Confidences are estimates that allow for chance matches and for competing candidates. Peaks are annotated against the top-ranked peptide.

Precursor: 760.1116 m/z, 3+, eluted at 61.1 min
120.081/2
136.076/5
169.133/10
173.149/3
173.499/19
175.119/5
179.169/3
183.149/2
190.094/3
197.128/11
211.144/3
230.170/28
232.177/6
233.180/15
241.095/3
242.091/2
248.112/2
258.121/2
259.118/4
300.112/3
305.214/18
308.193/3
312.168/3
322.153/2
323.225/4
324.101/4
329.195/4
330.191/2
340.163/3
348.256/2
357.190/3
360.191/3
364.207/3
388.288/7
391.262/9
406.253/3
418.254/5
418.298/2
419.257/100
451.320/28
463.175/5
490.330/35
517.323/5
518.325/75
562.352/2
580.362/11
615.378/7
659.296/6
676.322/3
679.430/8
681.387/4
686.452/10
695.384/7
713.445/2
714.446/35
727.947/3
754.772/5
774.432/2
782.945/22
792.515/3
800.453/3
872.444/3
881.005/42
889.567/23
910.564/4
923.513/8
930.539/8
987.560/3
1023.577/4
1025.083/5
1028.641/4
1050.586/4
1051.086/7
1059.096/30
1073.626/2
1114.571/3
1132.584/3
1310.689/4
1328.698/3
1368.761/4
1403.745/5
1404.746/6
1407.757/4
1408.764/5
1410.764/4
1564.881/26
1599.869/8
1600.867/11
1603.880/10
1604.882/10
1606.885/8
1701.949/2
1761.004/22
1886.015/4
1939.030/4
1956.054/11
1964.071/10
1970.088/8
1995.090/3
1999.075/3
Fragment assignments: 451.320 [y1 +K(+304.21)] | 580.362 [y2 +E] | 679.430 [y3 +V] | 792.515 [y4 +L] | 889.567 [y5 +P] | 1368.761 [y8 +YC(+57.02)R] | 1564.881 [y10 +PV] | 782.945 [y10²⁺] | 1761.004 [y12 +PV] | 881.005 [y12²⁺] | 930.539 [y13²⁺ +V] | 419.257 [b1 +(+304.21)-N] | 518.325 [b2 +V] | 615.378 [b3 +P] | 714.446 [b4 +V] | 910.564 [b6 +PV] | 1073.626 [b7 +Y] | 695.384 [b9²⁺ +C(+57.02)R] | 800.453 [b11²⁺ +PL] | 562.352 [y2-H2O] | 1028.641 [y6-NH3] | 774.432 [y10-NH3²⁺] | 391.262 [a1] | 490.330 [a2] | 686.452 [a4] | 169.133 [VP-CO internal] | 183.149 [PL-CO internal] | 197.128 [VP internal] | 211.144 [PL internal] | 324.101 [YC(+57.02) internal] | 360.191 [PVY internal] | 676.322 [PVYC(+57.02)R internal] | 136.076 [Imm-Y] | 305.214 [whole tag]
Matches: {"(+304.21)-NVPVPVYC(+57.02)RPLVEK(+304.21)": "near certain, 99%"}
Modified residues: a TMTpro tag on the N-terminus, carbamidomethylation on C8 and a TMTpro tag on K14
Elemental formula: C92[13C]14H174N22[15N]4O26S
Theoretical neutral mass: 2277.3164 Da
Precursor mass error: -1.5 ppm
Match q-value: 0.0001
From protein: C-Jun-amino-terminal kinase-interacting protein 3 (Mapk8ip3, E9PSK7)
Position in protein: 674-687
Protein's organism: Rattus norvegicus
Precursor neutral mass: 2277.313 Da
Stretches of unproven order: P5-V6, C8-R9

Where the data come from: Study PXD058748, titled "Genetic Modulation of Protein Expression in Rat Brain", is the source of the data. Derived from Rattus norvegicus. Recorded for this sample: material: whole brain. Proteins were cut into peptides with trypsin. Instrument = Orbitrap Fusion; fragmentation = HCD.